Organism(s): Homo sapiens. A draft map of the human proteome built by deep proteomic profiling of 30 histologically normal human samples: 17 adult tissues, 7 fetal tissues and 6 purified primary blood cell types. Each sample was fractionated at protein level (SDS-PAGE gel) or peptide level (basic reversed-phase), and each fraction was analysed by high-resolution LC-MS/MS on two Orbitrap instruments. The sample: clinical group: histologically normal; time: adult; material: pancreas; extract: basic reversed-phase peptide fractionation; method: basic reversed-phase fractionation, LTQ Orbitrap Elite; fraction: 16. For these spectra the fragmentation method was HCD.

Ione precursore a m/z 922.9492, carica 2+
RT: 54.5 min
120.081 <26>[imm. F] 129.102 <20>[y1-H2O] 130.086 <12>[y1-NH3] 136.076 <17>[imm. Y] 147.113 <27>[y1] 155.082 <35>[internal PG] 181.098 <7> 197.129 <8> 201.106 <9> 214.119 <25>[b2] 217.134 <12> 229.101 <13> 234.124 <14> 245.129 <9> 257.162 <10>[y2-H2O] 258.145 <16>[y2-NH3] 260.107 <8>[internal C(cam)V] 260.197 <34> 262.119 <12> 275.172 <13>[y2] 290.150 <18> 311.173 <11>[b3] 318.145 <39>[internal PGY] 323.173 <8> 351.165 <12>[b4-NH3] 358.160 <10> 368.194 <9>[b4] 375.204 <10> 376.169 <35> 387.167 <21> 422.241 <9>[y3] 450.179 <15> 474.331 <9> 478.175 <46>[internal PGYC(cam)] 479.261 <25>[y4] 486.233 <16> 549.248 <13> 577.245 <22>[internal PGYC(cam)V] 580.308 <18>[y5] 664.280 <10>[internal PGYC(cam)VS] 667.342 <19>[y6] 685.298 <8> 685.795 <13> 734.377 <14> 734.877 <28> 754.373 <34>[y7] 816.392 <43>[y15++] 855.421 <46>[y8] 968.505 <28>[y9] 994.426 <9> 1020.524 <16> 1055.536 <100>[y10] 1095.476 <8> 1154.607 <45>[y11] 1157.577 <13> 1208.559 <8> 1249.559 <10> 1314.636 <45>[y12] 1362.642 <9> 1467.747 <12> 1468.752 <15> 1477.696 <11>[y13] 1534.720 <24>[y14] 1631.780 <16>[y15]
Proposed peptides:
#1 VNPGYC(cam)VSLTSSTGFQK - 0.99
Modified residues: carbamidomethylation on C6; Monoisotopic mass: 1843.8774 Da; Matched intensity: 65%; Source protein: Lithostathine-1-alpha (REG1A, P05451); Protein's organism: Homo sapiens; Neutral mass: 1843.884 Da; Stretches of unproven order: V1-N2